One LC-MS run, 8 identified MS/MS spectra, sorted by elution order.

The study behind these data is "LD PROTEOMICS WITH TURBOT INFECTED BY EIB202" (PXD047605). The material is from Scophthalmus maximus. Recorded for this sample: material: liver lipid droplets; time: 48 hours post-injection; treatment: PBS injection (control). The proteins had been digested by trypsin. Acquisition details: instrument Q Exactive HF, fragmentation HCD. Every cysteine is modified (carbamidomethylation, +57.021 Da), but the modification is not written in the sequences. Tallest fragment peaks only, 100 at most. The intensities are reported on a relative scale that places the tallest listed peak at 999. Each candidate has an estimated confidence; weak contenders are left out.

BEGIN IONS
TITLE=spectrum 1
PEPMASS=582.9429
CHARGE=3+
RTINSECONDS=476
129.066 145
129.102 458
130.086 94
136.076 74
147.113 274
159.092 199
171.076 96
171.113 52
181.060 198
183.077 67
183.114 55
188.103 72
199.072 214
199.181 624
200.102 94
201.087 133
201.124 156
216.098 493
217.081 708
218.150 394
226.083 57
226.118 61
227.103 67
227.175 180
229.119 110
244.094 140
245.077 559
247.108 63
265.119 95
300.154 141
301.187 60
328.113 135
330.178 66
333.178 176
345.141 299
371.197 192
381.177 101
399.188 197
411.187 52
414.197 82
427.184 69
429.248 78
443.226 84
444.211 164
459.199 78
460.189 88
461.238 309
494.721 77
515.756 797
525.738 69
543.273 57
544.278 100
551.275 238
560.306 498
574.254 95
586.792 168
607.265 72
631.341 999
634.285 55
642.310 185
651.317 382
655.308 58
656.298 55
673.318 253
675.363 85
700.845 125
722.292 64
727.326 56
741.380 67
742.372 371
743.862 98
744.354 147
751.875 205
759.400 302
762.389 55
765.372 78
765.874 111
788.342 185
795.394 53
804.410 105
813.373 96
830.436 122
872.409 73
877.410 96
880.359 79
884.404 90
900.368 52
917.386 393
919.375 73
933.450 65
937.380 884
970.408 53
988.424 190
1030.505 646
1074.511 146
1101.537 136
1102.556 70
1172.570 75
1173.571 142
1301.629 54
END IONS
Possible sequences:
#1 DESNKVDEAQAVQDAK - 99%
Marked peaks:
ion	m/z
y1+	147.113
y2+	218.150
y3+	333.178
y4+	461.238
y5+	560.306
y6+	631.341
y7+	759.400
y8+	830.436
y10+	1074.511
y11+	1173.571
y14++	751.875
b2+	245.077
b5+	574.254
b6+	673.318
b7+	788.342
b8+	917.386
b8++	459.199
b9+	988.424
b9++	494.721
y1-H2O+	129.102
y1-NH3+	130.086
y2-NH3+	201.124
y4-H2O+	443.226
y4-NH3+	444.211
y5-NH3+	543.273
y7-H2O+	741.380
y7-NH3+	742.372
y7-H2O++	371.197
b6-H2O+	655.308
b6-NH3+	656.298
b8-NH3+	900.368
b9-H2O+	970.408
a2+	217.081
internal AV	171.113
internal EA-H2O	183.077
internal AQ	200.102
internal EA	201.087
internal QD-CO	216.098
internal QD	244.094
internal SNK	330.178
internal AVQD	414.197
internal SNKV	429.248
Looks chimeric with: LIGGTDQCSGR, 2+, precursor 582.28. Ions: b2+ 227.175, y5+ 607.265, y6+ 722.292, y8+ 880.359, y9+ 937.380

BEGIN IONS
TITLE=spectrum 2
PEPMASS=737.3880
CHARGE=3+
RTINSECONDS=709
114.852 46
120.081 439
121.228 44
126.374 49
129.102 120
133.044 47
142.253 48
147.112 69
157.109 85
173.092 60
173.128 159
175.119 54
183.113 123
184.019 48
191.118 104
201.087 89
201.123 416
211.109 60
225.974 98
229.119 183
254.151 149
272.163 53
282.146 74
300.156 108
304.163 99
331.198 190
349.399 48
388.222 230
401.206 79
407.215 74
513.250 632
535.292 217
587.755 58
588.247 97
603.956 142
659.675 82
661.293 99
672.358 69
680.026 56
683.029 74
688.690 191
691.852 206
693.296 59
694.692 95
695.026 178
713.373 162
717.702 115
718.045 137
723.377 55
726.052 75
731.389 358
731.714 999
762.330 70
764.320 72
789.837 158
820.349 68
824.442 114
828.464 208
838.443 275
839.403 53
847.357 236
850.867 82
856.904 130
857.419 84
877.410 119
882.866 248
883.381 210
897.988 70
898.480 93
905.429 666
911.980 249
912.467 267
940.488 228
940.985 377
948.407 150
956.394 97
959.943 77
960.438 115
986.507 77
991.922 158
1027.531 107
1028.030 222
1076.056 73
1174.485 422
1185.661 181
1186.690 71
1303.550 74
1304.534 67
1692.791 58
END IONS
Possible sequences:
#1 RPSGQMRPDQTKPPVFGPSK - 90%
Marked peaks:
ion	m/z
y1+	147.112
y3+	331.198
y4+	388.222
y5+	535.292
y8+	828.464
y11+	1185.661
y19++	1027.531
b7++	407.215
b9++	513.250
b12++	691.852
b15++	838.443
b16++	911.980
b17++	940.488
y1-H2O+	129.102
precursor-H2O+++	731.389
precursor-NH3+++	731.714
F immonium	120.081
b17++ M+1	940.985
y19++ M+1	1028.030

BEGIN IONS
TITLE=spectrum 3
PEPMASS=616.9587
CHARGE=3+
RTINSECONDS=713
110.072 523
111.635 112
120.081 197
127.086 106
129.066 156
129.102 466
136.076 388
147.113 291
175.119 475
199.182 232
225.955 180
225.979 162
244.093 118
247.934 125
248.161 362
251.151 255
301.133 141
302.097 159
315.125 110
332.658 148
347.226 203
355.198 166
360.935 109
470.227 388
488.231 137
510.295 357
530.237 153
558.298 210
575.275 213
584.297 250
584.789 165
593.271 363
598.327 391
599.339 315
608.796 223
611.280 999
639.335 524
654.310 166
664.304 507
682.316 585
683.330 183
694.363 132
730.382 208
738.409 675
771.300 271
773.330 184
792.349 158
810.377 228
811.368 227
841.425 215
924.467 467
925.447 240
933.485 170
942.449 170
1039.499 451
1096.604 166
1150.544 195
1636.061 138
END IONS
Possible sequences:
#1 LHGDTSAQDGEVEYVTK - 99%
Marked peaks:
ion	m/z
y1+	147.113
y2+	248.161
y3+	347.226
y4+	510.295
y5+	639.335
y6+	738.409
y8+	924.467
y9+	1039.499
b2+	251.151
b6+	611.280
b7+	682.316
b8+	810.377
y1-H2O+	129.102
y10-NH3+	1150.544
y10-H2O++	575.275
y12-H2O++	654.310
b6-H2O+	593.271
b7-H2O+	664.304
b7-H2O++	332.658
internal QD	244.093
internal DGE	302.097
H immonium	110.072
Y immonium	136.076

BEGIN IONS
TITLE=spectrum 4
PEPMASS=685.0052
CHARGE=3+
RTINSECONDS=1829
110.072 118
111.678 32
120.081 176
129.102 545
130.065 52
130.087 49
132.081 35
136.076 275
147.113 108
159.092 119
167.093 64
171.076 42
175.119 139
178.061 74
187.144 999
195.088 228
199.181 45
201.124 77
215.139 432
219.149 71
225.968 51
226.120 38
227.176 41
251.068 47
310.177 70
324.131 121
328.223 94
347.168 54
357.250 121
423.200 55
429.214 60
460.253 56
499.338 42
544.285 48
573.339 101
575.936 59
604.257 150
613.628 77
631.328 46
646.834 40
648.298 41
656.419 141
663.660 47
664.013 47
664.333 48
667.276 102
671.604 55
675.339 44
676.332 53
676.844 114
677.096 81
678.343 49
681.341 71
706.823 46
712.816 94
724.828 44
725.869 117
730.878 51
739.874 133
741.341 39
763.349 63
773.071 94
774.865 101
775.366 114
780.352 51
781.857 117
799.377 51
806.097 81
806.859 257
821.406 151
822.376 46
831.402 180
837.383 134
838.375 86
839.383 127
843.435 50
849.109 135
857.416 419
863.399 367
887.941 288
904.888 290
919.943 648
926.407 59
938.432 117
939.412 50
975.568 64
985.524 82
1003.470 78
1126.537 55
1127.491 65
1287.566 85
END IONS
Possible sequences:
#1 TIILSTHHM[Oxidation]DEADILGDR - 98%
Marked peaks:
ion	m/z
y1+	175.119
y3+	347.168
y4+	460.253
y5+	573.339
y9+	1003.470
y11+	1287.566
y12++	712.816
y13++	763.349
y14++	806.859
y15++	863.399
y15+++	575.936
y16++	919.943
y16+++	613.628
b2+	215.139
b3+	328.223
y15-CH4SO++	831.402
y16-CH4SO++	887.941
a2+	187.144
H immonium	110.072
Looks chimeric with: GHEVTVLRPSDTWYIKPESPHYK, 4+, precursor 685.60. Ions: y1+ 147.113, b2+ 195.088, y2+ 310.177, b3+ 324.131, b4+ 423.200, y4+ 544.285, y7+ 857.416

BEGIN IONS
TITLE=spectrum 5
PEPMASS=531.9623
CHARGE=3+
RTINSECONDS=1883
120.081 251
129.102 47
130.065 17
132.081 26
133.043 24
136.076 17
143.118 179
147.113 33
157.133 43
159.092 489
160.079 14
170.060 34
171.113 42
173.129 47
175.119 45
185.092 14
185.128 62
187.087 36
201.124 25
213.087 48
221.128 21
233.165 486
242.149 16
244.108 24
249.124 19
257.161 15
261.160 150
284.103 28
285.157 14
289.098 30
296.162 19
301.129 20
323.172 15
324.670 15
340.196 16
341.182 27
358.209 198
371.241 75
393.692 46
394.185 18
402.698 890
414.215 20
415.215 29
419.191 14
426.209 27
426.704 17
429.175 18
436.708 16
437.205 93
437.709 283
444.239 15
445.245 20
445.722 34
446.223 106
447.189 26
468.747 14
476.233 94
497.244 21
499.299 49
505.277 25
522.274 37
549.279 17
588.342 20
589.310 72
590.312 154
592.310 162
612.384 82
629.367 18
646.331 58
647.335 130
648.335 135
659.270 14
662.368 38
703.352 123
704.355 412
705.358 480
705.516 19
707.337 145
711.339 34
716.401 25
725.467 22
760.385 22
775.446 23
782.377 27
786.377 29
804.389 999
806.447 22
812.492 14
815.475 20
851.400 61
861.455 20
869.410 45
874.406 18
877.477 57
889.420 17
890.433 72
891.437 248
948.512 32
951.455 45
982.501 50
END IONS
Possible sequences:
#1 RPGADVDASLLQPVR - 90%
Marked peaks:
ion	m/z
y1+	175.119
y3+	371.241
y4+	499.299
y5+	612.384
y6+	725.467
y7+	812.492
b5+	497.244
b5++	249.124
b7+	711.339
b8+	782.377
b9+	869.410
b10+	982.501
y2-NH3+	257.161
b9-H2O+	851.400
b9-H2O++	426.209
Looks chimeric with: IFPDSFPNK, 2+, precursor 532.77. Ions: y1+ 147.113, b2+ 261.160, y3+ 358.209, y4+ 505.277, y5+ 592.310, b6+ 707.337, b7+ 804.389, y8+ 951.455

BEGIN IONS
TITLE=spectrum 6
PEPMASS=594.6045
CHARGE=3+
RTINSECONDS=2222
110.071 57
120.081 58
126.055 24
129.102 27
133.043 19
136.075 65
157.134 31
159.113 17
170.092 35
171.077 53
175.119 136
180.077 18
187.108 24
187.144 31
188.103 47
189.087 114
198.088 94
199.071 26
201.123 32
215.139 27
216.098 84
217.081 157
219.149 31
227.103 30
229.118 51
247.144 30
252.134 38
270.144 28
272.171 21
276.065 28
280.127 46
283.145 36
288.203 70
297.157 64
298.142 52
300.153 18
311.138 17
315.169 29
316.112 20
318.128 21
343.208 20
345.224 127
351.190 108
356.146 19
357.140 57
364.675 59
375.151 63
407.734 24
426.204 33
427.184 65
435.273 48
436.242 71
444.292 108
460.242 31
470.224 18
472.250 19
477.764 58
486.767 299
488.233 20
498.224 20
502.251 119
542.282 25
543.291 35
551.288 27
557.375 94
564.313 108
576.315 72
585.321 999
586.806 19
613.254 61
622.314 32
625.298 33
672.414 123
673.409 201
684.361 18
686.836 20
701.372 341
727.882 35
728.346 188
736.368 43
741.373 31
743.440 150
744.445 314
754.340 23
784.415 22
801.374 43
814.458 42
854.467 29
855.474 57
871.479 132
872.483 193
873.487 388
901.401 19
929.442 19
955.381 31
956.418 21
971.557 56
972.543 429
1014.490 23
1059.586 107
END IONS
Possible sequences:
#1 VFFQSACDVPEPEEK - 90%
Marked peaks:
ion	m/z
y4+	502.251
y6+	728.346
y6++	364.675
b2+	247.144
y1-H2O+	129.102
a2+	219.149
F immonium	120.081
C(cam) immonium	133.043
Looks chimeric with: QSVEADIVGLR, 2+, precursor 593.83. Ions: y1+ 175.119, b2+ 216.098, y2+ 288.203, b3+ 315.169, y3+ 345.224, y4+ 444.292, y5+ 557.375, y7+ 743.440, y8+ 872.483, y9+ 971.557

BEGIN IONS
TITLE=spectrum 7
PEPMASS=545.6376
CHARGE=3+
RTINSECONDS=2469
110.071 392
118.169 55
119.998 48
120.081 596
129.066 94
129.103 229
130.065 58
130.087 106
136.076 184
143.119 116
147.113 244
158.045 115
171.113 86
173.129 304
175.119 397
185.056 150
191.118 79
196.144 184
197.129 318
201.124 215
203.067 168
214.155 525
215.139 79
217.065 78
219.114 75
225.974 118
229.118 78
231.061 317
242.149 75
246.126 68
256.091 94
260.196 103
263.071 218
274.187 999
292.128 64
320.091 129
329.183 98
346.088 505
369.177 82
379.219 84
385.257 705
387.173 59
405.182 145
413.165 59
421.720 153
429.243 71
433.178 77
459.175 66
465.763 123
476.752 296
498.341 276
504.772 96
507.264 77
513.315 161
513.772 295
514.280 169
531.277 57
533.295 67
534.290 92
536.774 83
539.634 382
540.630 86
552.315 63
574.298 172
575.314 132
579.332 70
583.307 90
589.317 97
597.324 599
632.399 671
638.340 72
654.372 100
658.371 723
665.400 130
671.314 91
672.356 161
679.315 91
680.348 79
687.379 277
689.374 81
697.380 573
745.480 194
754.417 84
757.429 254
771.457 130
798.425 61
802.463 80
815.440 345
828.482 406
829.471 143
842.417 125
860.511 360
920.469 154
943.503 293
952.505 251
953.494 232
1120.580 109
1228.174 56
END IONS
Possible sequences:
#1 QISLGALHQLNADVR - 99%
Marked peaks:
ion	m/z
y1+	175.119
y2+	274.187
y5+	574.298
y6+	687.379
y7+	815.440
y8+	952.505
y8++	476.752
y9++	533.295
y11++	597.324
y13++	697.380
b2+	242.149
b3+	329.183
b6-H2O+	552.315
b7-H2O+	665.400
b8-H2O+	802.463
b9-H2O++	465.763
b11-H2O++	579.332
b13-H2O++	672.356
a2+	214.155
precursor-H2O+++	539.634
H immonium	110.071
Looks chimeric with: M[Oxidation]DGLCIPLR, 2+, precursor 545.77. Ions: b2+ 263.071, b3+ 320.091, y3+ 385.257, b4+ 433.178, y4+ 498.341, y5+ 658.371, y6+ 771.457, y7+ 828.482, y8+ 943.503

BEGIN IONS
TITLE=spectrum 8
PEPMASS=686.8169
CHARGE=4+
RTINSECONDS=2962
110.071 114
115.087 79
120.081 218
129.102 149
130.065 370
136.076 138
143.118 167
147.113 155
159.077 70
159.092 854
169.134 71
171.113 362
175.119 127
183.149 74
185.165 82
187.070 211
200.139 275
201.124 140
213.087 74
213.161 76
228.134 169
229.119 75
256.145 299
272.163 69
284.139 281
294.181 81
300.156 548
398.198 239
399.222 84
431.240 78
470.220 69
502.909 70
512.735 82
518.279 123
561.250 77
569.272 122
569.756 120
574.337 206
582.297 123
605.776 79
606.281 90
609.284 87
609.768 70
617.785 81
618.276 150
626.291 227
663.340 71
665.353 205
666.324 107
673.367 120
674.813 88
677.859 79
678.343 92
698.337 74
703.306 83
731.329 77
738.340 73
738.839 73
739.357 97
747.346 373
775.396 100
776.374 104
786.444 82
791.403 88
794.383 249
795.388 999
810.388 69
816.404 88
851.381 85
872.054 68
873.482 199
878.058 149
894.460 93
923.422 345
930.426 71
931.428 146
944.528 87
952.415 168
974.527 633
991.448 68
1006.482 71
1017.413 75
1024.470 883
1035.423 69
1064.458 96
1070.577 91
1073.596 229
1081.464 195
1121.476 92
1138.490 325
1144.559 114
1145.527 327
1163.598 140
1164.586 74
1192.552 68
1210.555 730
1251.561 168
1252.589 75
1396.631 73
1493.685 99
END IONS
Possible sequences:
#1 LGETSVNHNNANPWWTEEFSHFK - 99%
Marked peaks:
ion	m/z
y1+	147.113
y2+	294.181
y3+	431.240
y4+	518.279
y6+	794.383
y7+	923.422
y8+	1024.470
y8++	512.735
y9+	1210.555
y9++	605.776
y10+	1396.631
y11+	1493.685
y11++	747.346
b2+	171.113
b3+	300.156
b11++	569.272
b12+	1251.561
b12++	626.291
b13++	674.813
y1-H2O+	129.102
y6-H2O+	776.374
y9-H2O+	1192.552
y11-H2O++	738.340
y11-NH3++	738.839
b5-H2O+	470.220
b12-NH3++	617.785
a2+	143.118
a3+	272.163
internal PW-CO	256.145
internal PW	284.139
H immonium	110.071
F immonium	120.081
W immonium	159.092
y9++ M+1	606.281
Looks chimeric with: DALVTSLQEQLR, 2+, precursor 686.88. Ions: y1+ 175.119, b2+ 187.070, b4+ 399.222, y6+ 786.444, y7+ 873.482, y8+ 974.527, y9+ 1073.596